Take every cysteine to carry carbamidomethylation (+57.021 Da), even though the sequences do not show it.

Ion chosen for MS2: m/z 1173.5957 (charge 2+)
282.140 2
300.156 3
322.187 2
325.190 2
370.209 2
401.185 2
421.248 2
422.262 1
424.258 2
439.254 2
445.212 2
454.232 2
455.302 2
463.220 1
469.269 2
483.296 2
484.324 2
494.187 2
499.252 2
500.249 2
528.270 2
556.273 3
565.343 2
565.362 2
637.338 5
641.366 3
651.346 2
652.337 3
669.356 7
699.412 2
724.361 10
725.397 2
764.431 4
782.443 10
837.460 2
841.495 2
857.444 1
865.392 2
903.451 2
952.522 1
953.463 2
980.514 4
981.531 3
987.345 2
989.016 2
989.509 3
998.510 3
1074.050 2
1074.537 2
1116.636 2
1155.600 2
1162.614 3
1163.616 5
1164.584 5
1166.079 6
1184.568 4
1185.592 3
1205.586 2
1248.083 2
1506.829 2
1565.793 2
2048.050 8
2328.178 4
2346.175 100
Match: EAVAQGLISEGEPLDISSEVFR
Chance of being right: 99%
Error: +0.8 ppm; Share of listed intensity explained: 67%; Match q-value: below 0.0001; Protein's organism: Caulobacter vibrioides; Measured neutral mass: 2345.177 Da; Order taken from the database: E1-V3, A4-Q5, S9-E10, G11-E12, P13-D15, S18-E19, F21-R22
Fragment annotation:
| m/z | ion |
|---|---|
| 282.14 | b3-H2O |
| 300.16 | b3 |
| 322.19 | y2 |
| 370.21 | AVAQ internal |
| 421.25 | y3 |
| 439.25 | PLDI internal |
| 463.22 | SEVF internal |
| 499.25 | b5 |
| 556.27 | b6 |
| 637.34 | y5 |
| 641.37 | a7 |
| 651.35 | b7-H2O |
| 652.34 | b7-NH3 |
| 669.36 | b7 |
| 724.36 | y6 |
| 764.43 | b8-H2O |
| 782.44 | b8 |
| 837.46 | y7 |
| 980.51 | b10-H2O |
| 998.51 | b10 |
| 1162.61 | y10 |
| 1164.58 | precursor-H2O²⁺ |
| 1184.57 | b12 |
| 2346.18 | precursor |

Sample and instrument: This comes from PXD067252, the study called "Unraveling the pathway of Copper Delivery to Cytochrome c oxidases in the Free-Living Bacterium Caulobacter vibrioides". The sample was obtained from Caulobacter vibrioides NA1000. Protease for the digest: trypsin. MS/MS acquired on timsTOF Pro.